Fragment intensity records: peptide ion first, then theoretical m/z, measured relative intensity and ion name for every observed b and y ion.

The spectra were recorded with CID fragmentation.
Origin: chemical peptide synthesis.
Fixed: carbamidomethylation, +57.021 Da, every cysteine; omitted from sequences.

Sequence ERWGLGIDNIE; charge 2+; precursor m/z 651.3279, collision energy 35
m/z 261.145, intensità 6 [y2]
m/z 286.151, intensità 5 [b2]
m/z 375.187, intensità 3 [y3]
m/z 472.230, intensità 5 [b3]
m/z 490.214, intensità 15 [y4]
m/z 521.259, intensità 19 [b9(2+)]
m/z 529.252, intensità 4 [b4]
m/z 577.801, intensità 100 [b10(2+)]
m/z 586.807, intensità 5 [y10(2+)]
m/z 603.298, intensità 5 [y5]
m/z 642.336, intensità 41 [b5]
m/z 660.320, intensità 3 [y6]
m/z 699.357, intensità 4 [b6]
m/z 773.404, intensità 4 [y7]
m/z 812.441, intensità 33 [b7]
m/z 830.425, intensità 6 [y8]
m/z 927.468, intensità 10 [b8]
m/z 1016.505, intensità 11 [y9]
m/z 1041.511, intensità 18 [b9]
m/z 1154.595, intensità 8 [b10]
m/z 1172.606, intensità 1 [y10]

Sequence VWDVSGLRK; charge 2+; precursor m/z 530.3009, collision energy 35
m/z 286.155, intensità 34 [b2]
m/z 303.214, intensità 6 [y2]
m/z 330.214, intensità 4 [y6(2+)]
m/z 387.727, intensità 15 [y7(2+)]
m/z 401.182, intensità 53 [b3]
m/z 416.298, intensità 6 [y3]
m/z 457.248, intensità 4 [b8(2+)]
m/z 473.319, intensità 27 [y4]
m/z 480.767, intensità 61 [y8(2+)]
m/z 500.250, intensità 10 [b4]
m/z 560.352, intensità 52 [y5]
m/z 587.282, intensità 4 [b5]
m/z 644.304, intensità 2 [b6]
m/z 659.420, intensità 40 [y6]
m/z 757.388, intensità 6 [b7]
m/z 774.447, intensità 100 [y7]
m/z 913.489, intensità 10 [b8]
m/z 960.526, intensità 4 [y8]

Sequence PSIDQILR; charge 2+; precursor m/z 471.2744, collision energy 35
m/z 175.119, intensità 12 [y1]
m/z 185.092, intensità 30 [b2]
m/z 288.203, intensità 19 [y2]
m/z 298.176, intensità 11 [b3]
m/z 379.232, intensità 2 [y6(2+)]
m/z 401.287, intensità 12 [y3]
m/z 413.203, intensità 47 [b4]
m/z 529.346, intensità 62 [y4]
m/z 541.262, intensità 4 [b5]
m/z 644.373, intensità 91 [y5]
m/z 654.346, intensità 6 [b6]
m/z 757.457, intensità 100 [y6]
m/z 767.430, intensità 10 [b7]
m/z 844.489, intensità 75 [y7]

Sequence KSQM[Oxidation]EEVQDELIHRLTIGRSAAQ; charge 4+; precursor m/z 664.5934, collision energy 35
m/z 216.134, intensità 1 [b2]
m/z 310.639, intensità 2 [b5(2+)]
m/z 344.193, intensità 2 [b3]
m/z 358.212, intensità 2 [y10(3+)]
m/z 375.160, intensità 5 [b6(2+)]
m/z 376.183, intensità 1 [y4]
m/z 402.222, intensità 2 [y8(2+)]
m/z 403.899, intensità 2 [y11(3+)]
m/z 424.695, intensità 4 [b7(2+)]
m/z 441.593, intensità 5 [y12(3+)]
m/z 458.764, intensità 1 [y9(2+)]
m/z 479.288, intensità 7 [y13(3+)]
m/z 488.724, intensità 3 [b8(2+)]
m/z 491.228, intensità 3 [b4]
m/z 522.302, intensità 12 [y14(3+)]
m/z 528.584, intensità 3 [b13(3+)]
m/z 532.284, intensità 1 [y5]
m/z 536.815, intensità 15 [y10(2+)]
m/z 546.237, intensità 9 [b9(2+)]
m/z 560.644, intensità 9 [y15(3+)]
m/z 580.618, intensità 10 [b14(3+)]
m/z 589.305, intensità 18 [y6]
m/z 603.331, intensità 16 [y16(3+)]
m/z 605.344, intensità 65 [y11(2+)]
m/z 610.759, intensità 12 [b10(2+)]
m/z 618.312, intensità 14 [b15(3+)]
m/z 620.271, intensità 11 [b5]
m/z 636.353, intensità 18 [y17(3+)]
m/z 651.995, intensità 19 [b16(3+)]
m/z 679.368, intensità 1 [y18(3+)]
m/z 689.690, intensità 7 [b17(3+)]
m/z 702.389, intensità 12 [y7]
m/z 718.428, intensità 50 [y13(2+)]
m/z 722.382, intensità 3 [y19(3+)]
m/z 749.313, intensità 33 [b6]
m/z 760.730, intensità 3 [b19(3+)]
m/z 771.394, intensità 10 [y20(3+)]
m/z 782.950, intensità 42 [y14(2+)]
m/z 789.741, intensità 3 [b20(3+)]
m/z 792.372, intensità 9 [b13(2+)]
m/z 803.437, intensità 13 [y8]
m/z 813.420, intensità 11 [b21(3+)]
m/z 837.099, intensità 75 [b22(3+)]
m/z 840.463, intensità 100 [y15(2+)]
m/z 843.091, intensità 52 [y22(3+)]
m/z 848.382, intensità 24 [b7]
m/z 870.423, intensità 2 [b14(2+)]
m/z 904.492, intensità 44 [y16(2+)]
m/z 916.521, intensità 6 [y9]
m/z 926.965, intensità 3 [b15(2+)]
m/z 954.026, intensità 10 [y17(2+)]
m/z 976.440, intensità 7 [b8]
m/z 977.489, intensità 4 [b16(2+)]
m/z 1018.548, intensità 3 [y18(2+)]
m/z 1083.069, intensità 3 [y19(2+)]
m/z 1091.467, intensità 6 [b9]
m/z 1156.587, intensità 4 [y20(2+)]
m/z 1220.510, intensità 4 [b10]
m/z 1333.594, intensità 2 [b11]

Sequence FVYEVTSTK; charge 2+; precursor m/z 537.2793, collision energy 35
m/z 247.144, intensità 26 [b2]
m/z 248.160, intensità 3 [y2]
m/z 335.193, intensità 6 [y3]
m/z 410.207, intensità 4 [b3]
m/z 414.211, intensità 7 [y7(2+)]
m/z 436.240, intensità 8 [y4]
m/z 638.318, intensità 4 [b5]
m/z 664.351, intensità 11 [y6]
m/z 739.366, intensità 3 [b6]
m/z 827.415, intensità 100 [y7]
m/z 926.483, intensità 2 [y8]

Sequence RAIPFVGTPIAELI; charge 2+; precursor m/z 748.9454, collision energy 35
m/z 245.186, intensità 5 [y2]
m/z 341.230, intensità 18 [b3]
m/z 374.229, intensità 1 [y3]
m/z 445.266, intensità 3 [y4]
m/z 470.274, intensità 1 [b9(2+)]
m/z 562.335, intensità 8 [b11(2+)]
m/z 585.351, intensità 6 [b5]
m/z 626.856, intensità 88 [b12(2+)]
m/z 655.403, intensità 21 [y6]
m/z 683.398, intensità 100 [b13(2+)]
m/z 684.419, intensità 84 [b6]
m/z 813.472, intensità 8 [y8]
m/z 842.488, intensità 25 [b8]
m/z 912.540, intensità 7 [y9]
m/z 1052.625, intensità 13 [b10]
m/z 1123.662, intensità 9 [b11]
m/z 1156.661, intensità 26 [y11]
m/z 1252.705, intensità 18 [b12]